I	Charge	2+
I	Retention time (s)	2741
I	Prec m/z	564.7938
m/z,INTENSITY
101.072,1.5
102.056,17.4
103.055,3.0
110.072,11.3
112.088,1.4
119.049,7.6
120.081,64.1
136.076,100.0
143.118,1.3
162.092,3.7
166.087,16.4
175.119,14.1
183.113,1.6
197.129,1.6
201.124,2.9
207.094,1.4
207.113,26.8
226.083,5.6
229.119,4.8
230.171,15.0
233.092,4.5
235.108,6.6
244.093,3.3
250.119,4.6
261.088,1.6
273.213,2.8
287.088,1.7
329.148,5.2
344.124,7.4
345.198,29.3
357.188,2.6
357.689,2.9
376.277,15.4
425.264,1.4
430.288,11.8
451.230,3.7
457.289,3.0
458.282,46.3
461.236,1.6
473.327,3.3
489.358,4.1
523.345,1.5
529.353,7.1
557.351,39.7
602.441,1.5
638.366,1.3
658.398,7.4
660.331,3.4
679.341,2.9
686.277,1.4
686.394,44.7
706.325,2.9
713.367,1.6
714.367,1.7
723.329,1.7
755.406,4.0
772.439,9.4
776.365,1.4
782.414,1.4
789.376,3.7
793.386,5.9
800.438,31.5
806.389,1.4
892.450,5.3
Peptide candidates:
1. (tmt)-DIVENYF - 95%
Modifications: a TMT 6/10/11-plex tag on the N-terminus | Molecular formula: C50[13C]4H78N9[15N]O16 | Precursor mass error: +2.5 ppm | Matched intensity: 71% | Bonds covered: 6 of 6 | From protein: Transcription intermediary factor 1-beta (TRIM28, Q13263) | Residues the ladder does not order: none
Fragment matches:
102.056: imm(E)
120.081: imm(F)
136.076: imm(Y)
166.087: y(1)
201.124: int. VE-CO
226.083: int. EN-H2O
229.119: int. VE
230.171: whole tag
244.093: int. EN
329.148: y(2)
345.198: b(1)
430.288: a(2)
458.282: b(2)
529.353: a(3)
557.351: b(3)
658.398: a(4)
686.394: b(4)
772.439: a(5)
800.438: b(5)

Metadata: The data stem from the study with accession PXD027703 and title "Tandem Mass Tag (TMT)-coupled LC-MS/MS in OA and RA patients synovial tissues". Biological source: Homo sapiens. The sample: run type: fraction series; material: synovial tissue; mixed groups: rheumatoid arthritis pools and osteoarthritis pools; extract: high pH reversed-phase peptide fraction. Cleaved with trypsin. Instrument: Q Exactive; fragmentation: HCD.